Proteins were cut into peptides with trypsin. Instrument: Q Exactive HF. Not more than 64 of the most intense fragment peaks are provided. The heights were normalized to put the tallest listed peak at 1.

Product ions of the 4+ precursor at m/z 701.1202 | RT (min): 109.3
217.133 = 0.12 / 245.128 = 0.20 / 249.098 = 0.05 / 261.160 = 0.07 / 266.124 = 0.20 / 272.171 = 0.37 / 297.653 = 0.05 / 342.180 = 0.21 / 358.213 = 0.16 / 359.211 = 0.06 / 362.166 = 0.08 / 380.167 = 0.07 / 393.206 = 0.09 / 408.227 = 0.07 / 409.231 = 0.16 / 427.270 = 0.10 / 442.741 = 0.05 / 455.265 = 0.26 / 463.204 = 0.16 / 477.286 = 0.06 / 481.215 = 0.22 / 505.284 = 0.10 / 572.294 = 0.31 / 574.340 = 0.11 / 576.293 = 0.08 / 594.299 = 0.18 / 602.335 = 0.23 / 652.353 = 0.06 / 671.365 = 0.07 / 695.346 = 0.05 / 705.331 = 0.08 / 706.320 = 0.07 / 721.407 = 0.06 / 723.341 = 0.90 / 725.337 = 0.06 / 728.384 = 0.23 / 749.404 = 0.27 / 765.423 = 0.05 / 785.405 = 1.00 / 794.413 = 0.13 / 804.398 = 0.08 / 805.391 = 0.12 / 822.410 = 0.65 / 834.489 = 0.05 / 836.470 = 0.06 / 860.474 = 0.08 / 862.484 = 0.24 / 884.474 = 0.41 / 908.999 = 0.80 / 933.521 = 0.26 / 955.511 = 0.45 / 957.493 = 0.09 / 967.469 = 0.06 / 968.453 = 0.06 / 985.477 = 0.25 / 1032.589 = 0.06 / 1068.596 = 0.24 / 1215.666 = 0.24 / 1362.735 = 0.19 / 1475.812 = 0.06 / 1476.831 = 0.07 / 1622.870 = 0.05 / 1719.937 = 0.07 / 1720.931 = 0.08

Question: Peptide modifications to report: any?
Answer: None.

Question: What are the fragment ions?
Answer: y2 +PR (272.171), y3 +H (409.231), y4 +Y (572.294), y5 +V (671.365), y6 +G (728.384), y7 +G (785.405), y7^2+ (393.206), y8 +V (884.474), y8^2+ (442.741), y9 +A (955.511), y10 +L (1068.596), y11 +F (1215.666), y12 +F (1362.735), y13 +L (1475.812), y14 +F (1622.870), y15 +P (1719.937), y15^2+ (860.474), y16^2+ +P (908.999), b2 +HQ (266.124), b3 +N (380.167), b4 +T (481.215), b5 +L (594.299), b5^2+ (297.653), b6 +E (723.341), b7 +V (822.410), b8 +Y (985.477), b2-NH3 (249.098), b4-H2O (463.204), b5-H2O (576.293), b6-H2O (705.331), b6-NH3 (706.320), b7-H2O (804.398), b7-NH3 (805.391), b8-H2O (967.469), b8-NH3 (968.453), a6 (695.346), a7 (794.413), internal-PF-CO (217.133), internal-PF (245.128), internal-FL (261.160), internal-PPF (342.180), internal-PFL (358.213), internal-FLF (408.227), internal-PPFL (455.265), internal-PFLF (505.284), internal-PPFLF (602.335), internal-PFLFF (652.353), internal-PPFLFF (749.404), y15 13C (1720.931)

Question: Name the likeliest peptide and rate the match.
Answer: HQNTLEVYPPFLFFLAVGGVYHPR
Confidence in the match: near certain